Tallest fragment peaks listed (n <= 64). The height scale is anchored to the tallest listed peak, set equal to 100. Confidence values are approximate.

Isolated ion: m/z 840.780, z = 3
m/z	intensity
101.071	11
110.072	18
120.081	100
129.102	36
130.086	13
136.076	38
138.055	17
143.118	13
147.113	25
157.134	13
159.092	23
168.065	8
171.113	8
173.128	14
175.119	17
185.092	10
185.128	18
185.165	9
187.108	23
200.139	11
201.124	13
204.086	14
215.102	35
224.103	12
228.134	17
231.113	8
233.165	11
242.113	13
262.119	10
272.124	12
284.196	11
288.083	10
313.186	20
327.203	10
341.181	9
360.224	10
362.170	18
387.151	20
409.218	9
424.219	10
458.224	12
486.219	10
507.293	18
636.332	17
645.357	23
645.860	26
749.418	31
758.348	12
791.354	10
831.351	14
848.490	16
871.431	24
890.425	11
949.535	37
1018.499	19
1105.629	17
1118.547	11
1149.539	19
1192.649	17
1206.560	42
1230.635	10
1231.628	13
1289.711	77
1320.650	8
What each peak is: {"Imm-F": 120.081, "y1-H2O": 129.102, "y1-NH3": 130.086, "int. VA-CO": 143.118, "y1": 147.113, "int. VA": 171.113, "int. VT-CO": 173.128, "int. PS": 185.092, "a2": 187.108, "int. VT": 201.124, "b2": 215.102, "int. PSG-H2O": 224.103, "int. GVA": 228.134, "int. PSG": 242.113, "int. FN": 262.119, "int. DGV": 272.124, "int. DDG": 288.083, "int. PSGV": 341.181, "y3": 360.224, "b4": 387.151, "a5": 458.224, "b5": 486.219, "y4": 507.293, "y5": 636.332, "y12(2+)": 645.357, "y12(2+)+i": 645.860, "y6": 749.418, "b8": 791.354, "y7": 848.490, "b9": 890.425, "y8": 949.535, "y10": 1105.629, "y11": 1192.649, "b12": 1231.628, "y12": 1289.711}
Peptide: VDDGVASFVLN(deam)LPSGVTVLEFNVK
Certainty: 95%
Modified residues: deamidation on N11; Chemical formula: C115H182N26O37; Theoretical neutral mass: 2519.3159 Da; Explained intensity: 62%; Backbone bonds with an ion: 15 of 23; From protein: Complement C5 (C5, P01031); Position in protein: 413-436; Species: Homo sapiens; Order taken from the database: V1-D2, D3-G4, A6-F8, L10-L12, G15-V16, N22-V23

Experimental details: The sample was prepared from Homo sapiens. The sample: material: blood plasma; clinical group: obesity; extract: undepleted plasma digest. Digested with trypsin. Fragmentation used: HCD.